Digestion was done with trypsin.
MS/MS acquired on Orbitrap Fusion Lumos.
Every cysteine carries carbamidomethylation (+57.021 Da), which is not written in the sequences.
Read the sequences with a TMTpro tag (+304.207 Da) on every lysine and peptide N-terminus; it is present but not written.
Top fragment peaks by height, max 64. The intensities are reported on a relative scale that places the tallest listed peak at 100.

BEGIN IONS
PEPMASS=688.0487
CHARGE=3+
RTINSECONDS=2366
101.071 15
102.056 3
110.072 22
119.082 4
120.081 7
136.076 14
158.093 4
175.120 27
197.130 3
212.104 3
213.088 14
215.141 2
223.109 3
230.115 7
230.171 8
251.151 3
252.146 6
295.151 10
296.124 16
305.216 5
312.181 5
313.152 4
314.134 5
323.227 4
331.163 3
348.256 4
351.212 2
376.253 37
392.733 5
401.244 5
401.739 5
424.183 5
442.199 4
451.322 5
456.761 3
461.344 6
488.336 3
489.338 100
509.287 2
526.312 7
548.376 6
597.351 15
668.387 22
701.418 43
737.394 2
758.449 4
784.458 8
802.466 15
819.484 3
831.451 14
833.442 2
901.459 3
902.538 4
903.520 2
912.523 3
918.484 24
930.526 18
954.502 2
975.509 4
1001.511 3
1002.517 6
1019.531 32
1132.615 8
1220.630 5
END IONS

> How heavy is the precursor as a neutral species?
Take the m/z, subtract 1.00728, multiply what remains by 3, and you get 2061.124 Da.

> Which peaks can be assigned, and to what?
175.120  y1
312.181  y2
526.312  y4
597.351  y5
668.387  y6
831.451  y7
918.484  y8
1019.531  y9
1132.615  y10
376.253  b1
489.338  b2
701.418  b4
802.466  b5
930.526  b6
158.093  y1-NH3
295.151  y2-NH3
509.287  y4-NH3
901.459  y8-NH3
784.458  b5-H2O
912.523  b6-H2O
348.256  a1
461.344  a2
197.130  int. IT-H2O
212.104  int. TQ-H2O
213.088  int. PD
215.141  int. IT
230.115  int. TQ
251.151  int. LH
296.124  int. PDT-H2O
314.134  int. PDT
101.071  Imm-Q
110.072  Imm-H
136.076  Imm-Y
305.216  tag ion

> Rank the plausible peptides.
ALPDTQITSYAATLHR, probability 0.99

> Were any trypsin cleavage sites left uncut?
No.

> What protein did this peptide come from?
Hyccin 2 (Hycc2, Q8C729), residues 18 to 33.

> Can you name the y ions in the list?
y1, y2, y4, y5, y6, y7, y8, y9 and y10.